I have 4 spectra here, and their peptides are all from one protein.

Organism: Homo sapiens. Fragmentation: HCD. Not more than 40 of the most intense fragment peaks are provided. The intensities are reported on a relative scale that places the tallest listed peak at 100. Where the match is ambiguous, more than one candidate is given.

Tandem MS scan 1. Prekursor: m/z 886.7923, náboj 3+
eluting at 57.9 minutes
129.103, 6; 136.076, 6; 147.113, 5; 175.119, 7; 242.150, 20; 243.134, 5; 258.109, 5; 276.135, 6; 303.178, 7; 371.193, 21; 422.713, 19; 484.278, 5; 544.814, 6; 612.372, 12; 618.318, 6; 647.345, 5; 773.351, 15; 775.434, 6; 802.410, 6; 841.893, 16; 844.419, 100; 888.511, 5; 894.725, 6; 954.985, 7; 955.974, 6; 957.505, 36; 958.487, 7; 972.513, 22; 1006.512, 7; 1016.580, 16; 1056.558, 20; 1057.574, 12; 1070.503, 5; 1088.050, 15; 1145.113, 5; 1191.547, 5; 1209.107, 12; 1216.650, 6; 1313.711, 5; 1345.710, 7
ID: KLQEIYLQAEEQEVLPEELSNR (prob. 0.99)
Marked peaks: y7 (844.42) | y8 (957.51) | int. LQE (371.19) | y9 (1056.56) | int. LQ (242.15) | y7 2+ (422.71) | b8 (1016.58) | y20 2+ (1209.11) | b5 (612.37) | y1 (175.12) | b11 (1345.71) | y5 (618.32) | b10 (1216.65) | b6 (775.43) | imm. Y (136.08) | int. LQEI (484.28) | int. QE (258.11) | int. EI (243.13) | b7 (888.51)

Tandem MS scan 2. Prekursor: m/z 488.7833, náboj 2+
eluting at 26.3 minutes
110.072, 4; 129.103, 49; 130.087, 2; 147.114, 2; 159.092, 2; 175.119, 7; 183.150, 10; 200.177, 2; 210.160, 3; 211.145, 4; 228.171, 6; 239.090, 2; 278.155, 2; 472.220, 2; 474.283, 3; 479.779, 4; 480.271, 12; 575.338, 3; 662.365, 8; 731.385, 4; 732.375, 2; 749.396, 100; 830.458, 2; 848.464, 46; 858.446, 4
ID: KVSSTWLR (prob. 0.99)
Marked peaks: y6 (749.40) | y7 (848.46) | p-NH3 2+ (480.27) | y5 (662.37) | y1 (175.12) | b2 (228.17) | y6-H2O (731.39) | b2-NH3 (211.15) | p-H2O 2+ (479.78) | b2-H2O (210.16) | y3 (474.28) | y7-H2O (830.46) | imm. W (159.09) | y6-NH3 (732.38) | a2 (200.18)

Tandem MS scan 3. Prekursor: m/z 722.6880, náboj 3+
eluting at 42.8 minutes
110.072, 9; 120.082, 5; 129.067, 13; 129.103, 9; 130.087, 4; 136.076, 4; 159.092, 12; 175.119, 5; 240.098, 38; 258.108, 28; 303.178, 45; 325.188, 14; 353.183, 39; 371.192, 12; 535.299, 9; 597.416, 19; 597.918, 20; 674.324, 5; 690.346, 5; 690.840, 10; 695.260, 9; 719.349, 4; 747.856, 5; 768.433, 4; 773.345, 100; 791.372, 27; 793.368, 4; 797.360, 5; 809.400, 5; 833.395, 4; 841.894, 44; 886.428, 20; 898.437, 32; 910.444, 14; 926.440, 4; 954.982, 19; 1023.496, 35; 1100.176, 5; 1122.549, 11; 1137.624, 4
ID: EQLLTSDWAVHIPEEDQR (prob. 0.99)
Marked peaks: y6 (773.35) | y2 (303.18) | y14 2+ (841.89) | b3-H2O (353.18) | b2-H2O (240.10) | y8 (1023.50) | y15 2+ (898.44) | b2 (258.11) | y13 2+ (791.37) | y7 (886.43) | y16 2+ (954.98) | b3 (371.19) | imm. W (159.09) | y9 (1122.55) | imm. H (110.07) | y12 2+ (747.86) | y1 (175.12) | y11 2+ (690.35)

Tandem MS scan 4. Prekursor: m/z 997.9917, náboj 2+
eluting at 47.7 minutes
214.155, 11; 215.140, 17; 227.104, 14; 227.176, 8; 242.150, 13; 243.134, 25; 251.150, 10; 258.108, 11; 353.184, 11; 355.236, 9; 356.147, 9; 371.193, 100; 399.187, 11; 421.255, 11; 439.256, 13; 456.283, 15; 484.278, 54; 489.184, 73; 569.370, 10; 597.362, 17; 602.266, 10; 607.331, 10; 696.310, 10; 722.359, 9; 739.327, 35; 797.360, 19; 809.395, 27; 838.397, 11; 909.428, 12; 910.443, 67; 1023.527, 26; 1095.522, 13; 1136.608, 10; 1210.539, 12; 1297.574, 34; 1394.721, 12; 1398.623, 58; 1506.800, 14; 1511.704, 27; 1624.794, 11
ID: IEQLLTSDWAVHIPEED (prob. 0.99)
Marked peaks: b3 (371.19) | y4 (489.18) | y12 (1398.62) | b4 (484.28) | y6 (739.33) | y11 (1297.57) | y13 (1511.70) | b2 (243.13) | b5 (597.36) | a2 (215.14) | a4 (456.28) | b13 (1506.80) | int. PE (227.10) | y9 (1095.52) | int. QL (242.15) | y8 (909.43) | y10 (1210.54) | int. AVHI (421.26) | y14 (1624.79) | b3-H2O (353.18) | int. EQ (258.11) | int. QL-CO (214.16) | y7 (838.40) | a5 (569.37) | y5 (602.27) | int. HI (251.15) | int. QLL (355.24) | int. PEE (356.15) | int. LL (227.18)

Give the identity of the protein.
Uncharacterized protein CXorf38 (CXorf38, Q8TB03).

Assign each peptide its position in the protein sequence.
KVSSTWLR (172-179), IEQLLTSDWAVHIPEED (205-221), EQLLTSDWAVHIPEEDQR (206-223), KLQEIYLQAEEQEVLPEELSNR (250-271).

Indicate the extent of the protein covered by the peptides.
Out of 319 residues, 49; that is 15%.